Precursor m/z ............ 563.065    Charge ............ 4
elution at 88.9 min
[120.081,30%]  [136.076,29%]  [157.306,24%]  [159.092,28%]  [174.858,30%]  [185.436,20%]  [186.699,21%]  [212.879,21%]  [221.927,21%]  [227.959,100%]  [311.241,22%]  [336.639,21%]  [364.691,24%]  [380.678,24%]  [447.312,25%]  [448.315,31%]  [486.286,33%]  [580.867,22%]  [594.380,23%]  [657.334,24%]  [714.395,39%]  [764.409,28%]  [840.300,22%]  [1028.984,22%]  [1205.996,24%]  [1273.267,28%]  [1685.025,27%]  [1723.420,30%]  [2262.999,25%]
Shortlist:
1. [+229.1629]-AANVEVEPYWPGLFAK[+229.1629] | fairly high
Intensity explained: 25%
Bonds covered: 4 of 15
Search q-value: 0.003
Source protein: Large ribosomal subunit protein P1 (RpLP1, P08570)
Residues: 34-49
Explained peaks: 447.312 -> y2; 594.380 -> y3; 486.286 -> b3; 714.395 -> b5; 120.081 -> imm. F; 136.076 -> imm. Y; 159.092 -> imm. W

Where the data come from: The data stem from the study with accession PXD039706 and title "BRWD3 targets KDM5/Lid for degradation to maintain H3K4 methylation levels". The sample derives from Drosophila melanogaster. Sample details: material: embryos; time: 18-24 h after egg laying; extract: anti-HA immunoprecipitation; mixed conditions: BRWD3-HA IP and Oregon-R control IP, 3 replicates each. The peptides result from digestion with trypsin. Spectra were acquired by HCD fragmentation; the instrument was Orbitrap Fusion.